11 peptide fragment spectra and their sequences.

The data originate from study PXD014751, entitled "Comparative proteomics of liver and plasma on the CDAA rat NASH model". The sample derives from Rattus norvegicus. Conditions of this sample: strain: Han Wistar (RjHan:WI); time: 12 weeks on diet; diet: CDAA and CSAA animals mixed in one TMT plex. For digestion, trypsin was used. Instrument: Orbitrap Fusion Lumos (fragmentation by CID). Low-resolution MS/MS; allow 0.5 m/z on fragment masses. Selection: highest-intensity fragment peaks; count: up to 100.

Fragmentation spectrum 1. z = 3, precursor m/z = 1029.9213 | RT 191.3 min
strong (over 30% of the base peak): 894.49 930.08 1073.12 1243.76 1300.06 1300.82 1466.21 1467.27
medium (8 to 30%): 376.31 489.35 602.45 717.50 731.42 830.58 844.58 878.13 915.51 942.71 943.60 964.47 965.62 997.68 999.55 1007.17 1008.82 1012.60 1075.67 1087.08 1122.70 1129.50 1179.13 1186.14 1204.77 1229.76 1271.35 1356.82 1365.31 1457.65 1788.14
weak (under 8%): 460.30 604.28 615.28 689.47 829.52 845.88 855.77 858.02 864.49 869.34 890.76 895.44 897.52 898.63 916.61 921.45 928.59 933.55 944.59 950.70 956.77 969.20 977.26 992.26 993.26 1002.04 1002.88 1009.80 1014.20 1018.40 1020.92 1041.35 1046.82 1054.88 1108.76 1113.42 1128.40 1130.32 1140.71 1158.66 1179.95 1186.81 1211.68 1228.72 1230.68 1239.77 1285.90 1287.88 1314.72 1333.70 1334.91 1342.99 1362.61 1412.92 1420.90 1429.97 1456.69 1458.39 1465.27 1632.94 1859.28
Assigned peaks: {"y1": 376.31, "y2": 489.35, "y3": 602.45, "y4": 731.42, "y5": 844.58, "y7": 1075.67, "y8": 1204.77, "y9": 1333.70, "y11": 1788.14, "y11 2+": 894.49, "y12": 1859.28, "y12 2+": 930.08, "y13 2+": 965.62, "y15 2+": 1073.12, "y16 2+": 1129.50, "y17 2+": 1186.14, "y19 2+": 1271.35, "y21 2+": 1365.31, "b2": 460.30, "b4": 604.28, "b5": 717.50, "b6": 830.58, "b7": 943.60, "b9": 1158.66, "b10": 1229.76, "b11": 1300.82, "b13 2+": 878.13, "b14 2+": 942.71, "b15 2+": 1007.17, "b16 2+": 1087.08, "b17 2+": 1122.70, "b18 2+": 1179.13, "b19 2+": 1243.76, "b20 2+": 1300.06, "y6-NH3": 898.63, "b8-H2O": 1012.60, "b9-H2O": 1140.71, "b10-H2O": 1211.68, "a5": 689.47, "b7 M+1": 944.59, "b10 M+1": 1230.68}
Shortlist: {"[TMT6plex]-ETSGIILSQAAPK[TMT6plex]EEC[Carbamidomethyl]ALEIIK[TMT6plex]": 0.99}
Modifications: a TMT 6/10/11-plex tag on the N-terminus, a TMT 6/10/11-plex tag on K13, carbamidomethylation on C16 and a TMT 6/10/11-plex tag on K22 | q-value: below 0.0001 | Order taken from the database: S8-Q9, P12-K13

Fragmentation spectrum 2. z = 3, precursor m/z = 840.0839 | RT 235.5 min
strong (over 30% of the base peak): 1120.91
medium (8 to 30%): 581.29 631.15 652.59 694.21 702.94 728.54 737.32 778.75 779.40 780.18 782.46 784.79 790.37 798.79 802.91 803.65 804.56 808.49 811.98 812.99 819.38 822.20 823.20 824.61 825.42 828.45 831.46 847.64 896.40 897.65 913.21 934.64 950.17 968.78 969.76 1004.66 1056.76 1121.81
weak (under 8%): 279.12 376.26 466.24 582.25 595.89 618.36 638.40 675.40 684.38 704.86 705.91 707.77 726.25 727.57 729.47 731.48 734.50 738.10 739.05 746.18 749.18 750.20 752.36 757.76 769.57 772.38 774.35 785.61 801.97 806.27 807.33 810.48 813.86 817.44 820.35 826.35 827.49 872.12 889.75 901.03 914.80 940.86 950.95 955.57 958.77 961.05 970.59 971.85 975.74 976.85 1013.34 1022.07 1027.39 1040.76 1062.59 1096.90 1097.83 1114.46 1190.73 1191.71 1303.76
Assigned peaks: {"y3": 466.24, "y4": 581.29, "y5": 694.21, "y7": 896.40, "y8": 1027.39, "y9": 1114.46, "b4": 618.36, "b5": 731.48, "b7": 1004.66, "b9": 1190.73, "b10": 1303.76, "b10 2+": 652.59, "b11 2+": 702.94, "b13 2+": 811.98, "b14 2+": 847.64, "b15 2+": 913.21, "b16 2+": 969.76, "b13-H2O 2+": 802.91, "y4 M+1": 582.25, "b9 M+1": 1191.71}
Shortlist: {"[TMT6plex]-TGMVLLC[Carbamidomethyl]GEITSMAMIDYQR": 0.99}
Modifications: a TMT 6/10/11-plex tag on the N-terminus and carbamidomethylation on C7 | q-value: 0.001 | Order taken from the database: T1-V4, L6-C7, G8-E9, Y18-R20

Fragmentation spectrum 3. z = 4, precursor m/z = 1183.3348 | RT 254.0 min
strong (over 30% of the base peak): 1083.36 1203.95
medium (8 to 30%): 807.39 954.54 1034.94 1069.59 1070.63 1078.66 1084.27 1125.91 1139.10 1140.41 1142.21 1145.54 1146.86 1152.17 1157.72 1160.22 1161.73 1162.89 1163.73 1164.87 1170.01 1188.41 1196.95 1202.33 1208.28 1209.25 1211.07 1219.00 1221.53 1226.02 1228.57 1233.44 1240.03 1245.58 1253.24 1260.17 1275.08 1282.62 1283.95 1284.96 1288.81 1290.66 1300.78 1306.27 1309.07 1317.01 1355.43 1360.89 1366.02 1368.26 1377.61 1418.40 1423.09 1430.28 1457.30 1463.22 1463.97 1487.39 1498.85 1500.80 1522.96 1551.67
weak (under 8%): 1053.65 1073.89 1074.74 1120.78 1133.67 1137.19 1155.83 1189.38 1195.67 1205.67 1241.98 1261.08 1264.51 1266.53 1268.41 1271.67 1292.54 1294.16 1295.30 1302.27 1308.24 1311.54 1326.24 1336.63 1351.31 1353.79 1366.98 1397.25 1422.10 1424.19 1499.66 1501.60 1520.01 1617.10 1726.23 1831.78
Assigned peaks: {"y11": 1226.02, "y14": 1498.85, "b9": 1203.95, "b10": 1300.78, "b15 2+": 1083.36, "b17 2+": 1188.41, "b19 2+": 1317.01, "b21 2+": 1423.09, "b23 2+": 1551.67, "b24 2+": 1617.10, "b29 2+": 1831.78, "y23 2+ or b10-NH3": 1283.95, "y14 M+1": 1499.66}
Shortlist: {"[TMT6plex]-ELGATDC[Carbamidomethyl]INPQDYTK[TMT6plex]PIQEVLQEMTDGGVDFSFEVIGR": 0.90}
Modifications: a TMT 6/10/11-plex tag on the N-terminus, carbamidomethylation on C7 and a TMT 6/10/11-plex tag on K15 | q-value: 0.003 | Order taken from the database: E1-N9, Q11-K15, P16-I17, Q18-E19, V20-L21, Q22-E23, T25-G27, G28-V29, D30-R38

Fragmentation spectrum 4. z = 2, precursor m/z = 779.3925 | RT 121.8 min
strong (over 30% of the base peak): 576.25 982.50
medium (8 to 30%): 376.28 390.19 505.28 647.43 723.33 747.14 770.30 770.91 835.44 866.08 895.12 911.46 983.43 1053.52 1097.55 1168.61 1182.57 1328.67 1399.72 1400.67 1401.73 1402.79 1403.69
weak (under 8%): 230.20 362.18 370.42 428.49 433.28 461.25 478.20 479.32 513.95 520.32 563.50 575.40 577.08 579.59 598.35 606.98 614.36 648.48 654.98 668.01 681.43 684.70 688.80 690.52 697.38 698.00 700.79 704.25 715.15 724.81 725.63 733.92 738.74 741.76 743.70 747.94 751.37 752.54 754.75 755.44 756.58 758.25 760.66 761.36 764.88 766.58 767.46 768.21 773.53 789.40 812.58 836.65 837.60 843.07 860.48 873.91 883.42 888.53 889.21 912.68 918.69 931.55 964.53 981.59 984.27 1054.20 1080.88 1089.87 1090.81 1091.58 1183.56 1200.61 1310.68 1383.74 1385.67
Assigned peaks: {"y1": 376.28, "y2": 505.28, "y4": 647.43, "y6": 835.44, "y7": 982.50, "y8": 1097.55, "y9": 1168.61, "b1": 390.19, "b2": 461.25, "b3": 576.25, "b4": 723.33, "b6": 911.46, "b8": 1053.52, "b9": 1182.57, "y5-NH3": 761.36, "a1": 362.18, "a2": 433.28, "a6": 883.42, "parent-H2O 2+": 770.30, "b3 M+1": 577.08, "y4 M+1": 648.48, "y7 M+1": 983.43, "b9 M+1": 1183.56}
Shortlist: {"[TMT6plex]-C[Carbamidomethyl]ADFGMAAEK[TMT6plex]": 0.99}
Modifications: a TMT 6/10/11-plex tag on the N-terminus, carbamidomethylation on C1 and a TMT 6/10/11-plex tag on K10 | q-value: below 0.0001 | Order taken from the database: G5-M6

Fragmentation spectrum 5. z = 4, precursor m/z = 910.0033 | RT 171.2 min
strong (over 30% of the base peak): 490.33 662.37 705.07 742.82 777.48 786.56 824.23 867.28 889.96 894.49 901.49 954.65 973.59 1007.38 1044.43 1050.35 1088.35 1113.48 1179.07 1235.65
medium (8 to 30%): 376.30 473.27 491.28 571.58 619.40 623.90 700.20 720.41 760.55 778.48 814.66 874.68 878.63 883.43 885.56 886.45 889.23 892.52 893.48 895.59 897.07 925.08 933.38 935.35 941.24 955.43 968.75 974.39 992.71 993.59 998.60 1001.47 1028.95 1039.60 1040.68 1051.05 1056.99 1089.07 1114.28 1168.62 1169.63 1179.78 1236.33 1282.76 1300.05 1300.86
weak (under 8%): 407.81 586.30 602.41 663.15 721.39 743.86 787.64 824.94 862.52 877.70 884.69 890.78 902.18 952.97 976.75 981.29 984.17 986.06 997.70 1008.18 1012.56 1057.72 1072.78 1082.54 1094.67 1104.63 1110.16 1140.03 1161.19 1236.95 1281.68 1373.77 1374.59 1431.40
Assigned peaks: {"y1": 376.30, "y2": 490.33, "y3": 619.40, "y4": 720.41, "y5": 777.48, "y6": 892.52, "y7": 1039.60, "y8": 1168.62, "y9": 1281.68, "b3": 814.66, "b3 2+": 407.81, "b5": 1012.56, "b6 2+": 571.58, "b8 2+": 700.20, "b9 2+": 878.63, "b10 2+": 935.35, "b11 2+": 992.71, "b11 3+": 662.37, "b12 2+": 1056.99, "b12 3+": 705.07, "b13 2+": 1113.48, "b13 3+": 742.82, "b14 2+": 1179.07, "b15 2+": 1235.65, "b15 3+": 824.23, "b16 2+": 1300.05, "b16 3+": 867.28, "b18 3+": 954.65, "b19 3+": 973.59, "b21 3+": 1050.35, "b22 3+": 1088.35, "y2-NH3": 473.27, "y3-NH3": 602.41, "a3": 786.56, "y2 M+1": 491.28, "y4 M+1": 721.39, "y5 M+1": 778.48, "y6 M+1": 893.48, "y7 M+1": 1040.68, "y8 M+1": 1169.63}
Shortlist: {"[TMT6plex]-K[TMT6plex]LNVVEQEK[TMT6plex]IDQLMIEM[Oxidation]DGTENK[TMT6plex]": 0.99}
Modifications: a TMT 6/10/11-plex tag on the N-terminus, a TMT 6/10/11-plex tag on K1, a TMT 6/10/11-plex tag on K9, oxidation on M17 and a TMT 6/10/11-plex tag on K23 | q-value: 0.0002 | Order taken from the database: K1-N3, Q7-E8

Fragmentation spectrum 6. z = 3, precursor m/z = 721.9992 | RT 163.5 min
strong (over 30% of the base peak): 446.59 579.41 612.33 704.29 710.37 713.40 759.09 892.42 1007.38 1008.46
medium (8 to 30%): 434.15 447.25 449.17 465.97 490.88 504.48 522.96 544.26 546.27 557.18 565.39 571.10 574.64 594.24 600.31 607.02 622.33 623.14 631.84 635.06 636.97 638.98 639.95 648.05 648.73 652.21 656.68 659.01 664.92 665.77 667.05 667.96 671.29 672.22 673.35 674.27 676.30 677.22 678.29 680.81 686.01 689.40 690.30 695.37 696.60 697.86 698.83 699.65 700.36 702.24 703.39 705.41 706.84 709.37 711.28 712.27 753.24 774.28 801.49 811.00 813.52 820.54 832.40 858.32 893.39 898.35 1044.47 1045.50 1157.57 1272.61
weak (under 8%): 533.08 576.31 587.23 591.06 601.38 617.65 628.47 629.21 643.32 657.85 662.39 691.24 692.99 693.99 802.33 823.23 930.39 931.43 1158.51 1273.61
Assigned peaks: {"y4": 434.15, "y5": 533.08, "y8": 892.42, "y8 2+": 446.59, "y9": 1007.38, "y9 2+": 504.48, "y11 2+": 617.65, "b4": 672.22, "b5": 801.49, "b6": 930.39, "b7": 1044.47, "b8": 1157.57, "b8 2+": 579.41, "b9": 1272.61, "b9 2+": 636.97, "b11 2+": 759.09, "b5 M+1": 802.33, "y8 M+1": 893.39, "y9 M+1": 1008.46, "b7 M+1": 1045.50, "b8 M+1": 1158.51, "b9 M+1": 1273.61}
Shortlist: {"[TMT6plex]-DTPEEENIDPFDVDSGR": 0.90}
Modifications: a TMT 6/10/11-plex tag on the N-terminus | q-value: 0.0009 | Order taken from the database: D1-E4, P10-F11, D14-R17

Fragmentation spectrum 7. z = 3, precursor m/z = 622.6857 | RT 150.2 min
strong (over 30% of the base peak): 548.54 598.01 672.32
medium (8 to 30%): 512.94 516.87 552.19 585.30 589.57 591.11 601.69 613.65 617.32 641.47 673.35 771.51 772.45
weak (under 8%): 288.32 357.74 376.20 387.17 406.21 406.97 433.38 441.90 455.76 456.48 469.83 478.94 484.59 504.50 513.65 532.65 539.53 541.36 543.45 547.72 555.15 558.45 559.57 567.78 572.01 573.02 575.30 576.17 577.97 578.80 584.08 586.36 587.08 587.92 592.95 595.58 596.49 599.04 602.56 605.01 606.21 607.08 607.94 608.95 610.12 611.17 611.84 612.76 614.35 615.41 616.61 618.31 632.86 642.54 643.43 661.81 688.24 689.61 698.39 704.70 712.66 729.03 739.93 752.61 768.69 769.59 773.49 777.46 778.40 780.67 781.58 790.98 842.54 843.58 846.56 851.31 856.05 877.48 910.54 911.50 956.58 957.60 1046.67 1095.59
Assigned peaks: {"y5": 585.30, "y6": 672.32, "y7": 771.51, "y8": 842.54, "y9": 956.58, "b3": 617.32, "b6": 910.54, "b7 2+": 512.94, "b8": 1095.59, "b8 2+": 548.54, "b9 2+": 598.01, "b10 2+": 641.47, "y5 M+1": 586.36, "b3 M+1": 618.31, "y6 M+1": 673.35, "y7 M+1": 772.45, "y8 M+1": 843.58, "b6 M+1": 911.50, "y9 M+1": 957.60}
Shortlist: {"[TMT6plex]-LC[Carbamidomethyl]NPPVNAVSPTVIR": 0.99}
Modifications: a TMT 6/10/11-plex tag on the N-terminus and carbamidomethylation on C2 | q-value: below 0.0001 | Order taken from the database: L1-N3, P4-V6, P11-R15

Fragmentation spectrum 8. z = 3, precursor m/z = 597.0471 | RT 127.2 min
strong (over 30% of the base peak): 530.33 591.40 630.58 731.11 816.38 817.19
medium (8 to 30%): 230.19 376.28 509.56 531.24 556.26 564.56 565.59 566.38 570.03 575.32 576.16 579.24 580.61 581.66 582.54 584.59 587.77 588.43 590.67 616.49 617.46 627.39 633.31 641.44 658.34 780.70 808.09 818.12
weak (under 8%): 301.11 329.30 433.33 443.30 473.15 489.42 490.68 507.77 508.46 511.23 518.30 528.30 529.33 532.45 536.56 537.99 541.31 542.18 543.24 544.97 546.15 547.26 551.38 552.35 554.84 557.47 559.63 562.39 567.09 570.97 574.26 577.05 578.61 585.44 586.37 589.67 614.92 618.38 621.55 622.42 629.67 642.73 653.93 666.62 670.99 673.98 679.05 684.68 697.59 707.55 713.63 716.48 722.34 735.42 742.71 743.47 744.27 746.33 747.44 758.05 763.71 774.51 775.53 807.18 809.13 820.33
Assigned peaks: {"y1": 376.28, "y2": 433.33, "y3": 530.33, "y4": 658.34, "y9 2+": 731.11, "b1": 329.30, "b2": 443.30, "b3": 556.26, "b4": 627.39, "b5": 774.51, "b6 2+": 566.38, "b7 2+": 630.58, "y4-NH3": 641.44, "parent-H2O 3+": 591.40, "y3 M+1": 531.24}
Shortlist: {"[TMT6plex]-VNLAFK[TMT6plex]QPGK[TMT6plex]": 0.99}
Modifications: a TMT 6/10/11-plex tag on the N-terminus, a TMT 6/10/11-plex tag on K6 and a TMT 6/10/11-plex tag on K10 | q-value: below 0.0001 | Order taken from the database: none

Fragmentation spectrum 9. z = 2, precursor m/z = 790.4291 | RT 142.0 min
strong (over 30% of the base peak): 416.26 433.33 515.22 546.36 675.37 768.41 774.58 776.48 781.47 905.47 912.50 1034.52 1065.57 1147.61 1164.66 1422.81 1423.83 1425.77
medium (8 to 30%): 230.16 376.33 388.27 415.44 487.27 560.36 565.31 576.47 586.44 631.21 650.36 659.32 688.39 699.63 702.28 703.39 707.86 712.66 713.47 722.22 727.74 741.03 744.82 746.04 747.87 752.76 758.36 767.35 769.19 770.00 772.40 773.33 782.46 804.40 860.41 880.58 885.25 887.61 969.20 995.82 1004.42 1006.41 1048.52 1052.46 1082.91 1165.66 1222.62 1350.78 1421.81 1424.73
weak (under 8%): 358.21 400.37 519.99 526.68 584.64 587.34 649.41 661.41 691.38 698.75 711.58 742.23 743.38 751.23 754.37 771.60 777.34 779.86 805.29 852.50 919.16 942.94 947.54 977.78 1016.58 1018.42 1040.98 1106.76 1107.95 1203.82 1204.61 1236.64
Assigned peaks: {"y1": 376.33, "y2": 433.33, "y3": 546.36, "y5": 776.48, "y7": 1065.57, "y8": 1164.66, "b1": 416.26, "b2": 515.22, "b4": 804.40, "b6": 1034.52, "b7": 1147.61, "b8": 1204.61, "y1-H2O": 358.21, "y7-NH3": 1048.52, "b6-H2O": 1016.58, "a1": 388.27, "a2": 487.27, "b3 or y4": 675.37, "y6 or b5": 905.47, "parent-H2O 2+": 781.47, "y5 M+1": 777.34, "b4 M+1": 805.29, "y8 M+1": 1165.66}
Shortlist: {"[TMT6plex]-WVC[Carbamidomethyl]ETELGK[TMT6plex]": 0.99}
Modifications: a TMT 6/10/11-plex tag on the N-terminus, carbamidomethylation on C3 and a TMT 6/10/11-plex tag on K9 | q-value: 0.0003 | Order taken from the database: C3-E4, T5-E6

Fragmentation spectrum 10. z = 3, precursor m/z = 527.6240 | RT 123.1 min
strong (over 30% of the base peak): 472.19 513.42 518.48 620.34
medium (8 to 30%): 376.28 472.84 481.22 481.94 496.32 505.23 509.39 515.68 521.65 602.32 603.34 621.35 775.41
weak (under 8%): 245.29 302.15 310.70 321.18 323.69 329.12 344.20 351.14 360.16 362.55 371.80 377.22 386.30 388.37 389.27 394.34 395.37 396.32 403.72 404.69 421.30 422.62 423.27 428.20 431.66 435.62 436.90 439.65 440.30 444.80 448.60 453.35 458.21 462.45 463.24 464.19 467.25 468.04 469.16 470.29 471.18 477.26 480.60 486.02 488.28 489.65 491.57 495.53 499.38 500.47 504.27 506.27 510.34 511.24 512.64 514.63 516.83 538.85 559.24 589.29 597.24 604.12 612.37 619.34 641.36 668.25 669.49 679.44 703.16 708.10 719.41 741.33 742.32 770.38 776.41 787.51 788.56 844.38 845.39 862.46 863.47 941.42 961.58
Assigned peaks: {"y1": 376.28, "y2": 505.23, "y3": 620.34, "y5 2+": 403.72, "b3": 589.29, "b5": 775.41, "b6": 862.46, "b7": 961.58, "b7 2+": 481.22, "y3-H2O": 602.32, "b7-H2O 2+": 472.19, "b9 2+ or y3-NH3": 603.34, "parent-H2O 3+": 521.65, "y1 M+1": 377.22, "y2 M+1": 506.27, "y3 M+1": 621.35, "b5 M+1": 776.41, "b6 M+1": 863.47}
Shortlist: {"[TMT6plex]-VM[Oxidation]IGESVDEK[TMT6plex]": 0.99}
Modifications: a TMT 6/10/11-plex tag on the N-terminus, oxidation on M2 and a TMT 6/10/11-plex tag on K10 | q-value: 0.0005 | Order taken from the database: V1-I3, G4-E5

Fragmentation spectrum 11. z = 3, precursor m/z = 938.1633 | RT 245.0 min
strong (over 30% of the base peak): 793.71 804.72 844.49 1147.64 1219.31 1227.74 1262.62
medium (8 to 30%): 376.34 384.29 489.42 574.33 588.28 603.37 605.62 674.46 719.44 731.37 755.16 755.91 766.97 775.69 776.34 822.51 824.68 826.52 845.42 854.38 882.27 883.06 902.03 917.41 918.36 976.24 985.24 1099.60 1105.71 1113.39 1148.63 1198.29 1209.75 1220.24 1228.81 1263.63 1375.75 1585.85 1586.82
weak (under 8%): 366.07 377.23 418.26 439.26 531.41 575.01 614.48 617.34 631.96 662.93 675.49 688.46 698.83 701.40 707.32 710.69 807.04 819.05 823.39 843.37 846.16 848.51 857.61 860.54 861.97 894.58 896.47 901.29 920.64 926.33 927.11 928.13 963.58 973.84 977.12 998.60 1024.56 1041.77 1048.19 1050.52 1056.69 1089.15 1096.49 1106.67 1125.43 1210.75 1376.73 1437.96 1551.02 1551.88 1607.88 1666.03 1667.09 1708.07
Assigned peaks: {"y3": 418.26, "y4": 531.41, "y5": 588.28, "y6": 701.40, "y7": 848.51, "y8": 963.58, "y9": 1050.52, "y10": 1147.64, "y10 2+": 574.33, "y11": 1262.62, "y11 2+": 631.96, "y12": 1375.75, "y12 2+": 688.46, "y14": 1585.85, "y14 2+": 793.71, "y15 2+": 857.61, "y18 2+": 985.24, "y19 2+": 1041.77, "y20 2+": 1105.71, "b3": 603.37, "b4": 731.37, "b5": 844.49, "b7": 998.60, "b8": 1099.60, "b11": 1437.96, "b11 2+": 719.44, "b12": 1551.02, "b12 2+": 776.34, "b13": 1666.03, "b14 2+": 882.27, "b17 2+": 1056.69, "b18 2+": 1113.39, "b20 2+": 1198.29, "y18-H2O 2+": 976.24, "b5-H2O": 826.52, "b9-H2O": 1209.75, "b12-H2O 2+": 766.97, "b13-H2O 2+": 824.68, "y22 2+ or b9": 1227.74, "b5 M+1": 845.42, "y10 M+1": 1148.63, "b9-H2O M+1": 1210.75, "y11 M+1": 1263.63, "y12 M+1": 1376.73, "b12 M+1": 1551.88, "y14 M+1": 1586.82}
Shortlist: {"[TMT6plex]-EMIQLPGTQPILDPSDFLGLQDR": 0.99}
Modifications: a TMT 6/10/11-plex tag on the N-terminus | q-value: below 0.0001 | Order taken from the database: E1-I3, P6-G7, P10-I11, Q21-R23